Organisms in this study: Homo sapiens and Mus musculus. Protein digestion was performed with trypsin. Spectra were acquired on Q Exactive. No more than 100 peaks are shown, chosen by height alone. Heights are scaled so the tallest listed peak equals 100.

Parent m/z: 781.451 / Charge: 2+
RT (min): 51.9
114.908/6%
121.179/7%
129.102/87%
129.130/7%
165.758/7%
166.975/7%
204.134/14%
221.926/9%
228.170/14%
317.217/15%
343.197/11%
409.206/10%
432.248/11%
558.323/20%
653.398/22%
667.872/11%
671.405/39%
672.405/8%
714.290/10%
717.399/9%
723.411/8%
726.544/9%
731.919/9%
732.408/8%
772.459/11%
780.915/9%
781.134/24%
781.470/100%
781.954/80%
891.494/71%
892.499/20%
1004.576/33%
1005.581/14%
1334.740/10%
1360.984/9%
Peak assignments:
  129.102 y1-H2O
  204.134 y2
  228.170 b2
  317.217 y3
  343.197 b3
  432.248 y4
  558.323 b5
  653.398 b6-H2O
  667.872 y12++
  671.405 b6
  672.405 b6 M+1
  723.411 y6
  731.919 y13++
  772.459 parent-H2O++
  891.494 y8
  892.499 y8 M+1
  1004.576 y9
  1005.581 y9 M+1
  1334.740 y12
Suggested sequence: VKDSKLPAYKDLGK (0.99)
Molecular formula: C71H120N18O21
Backbone bonds with an ion: 9 of 13
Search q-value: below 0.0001
Measured neutral mass: 1560.887 Da
Residues whose order the peaks leave open: S4-K5, P7-A8, Y9-K10, G13-K14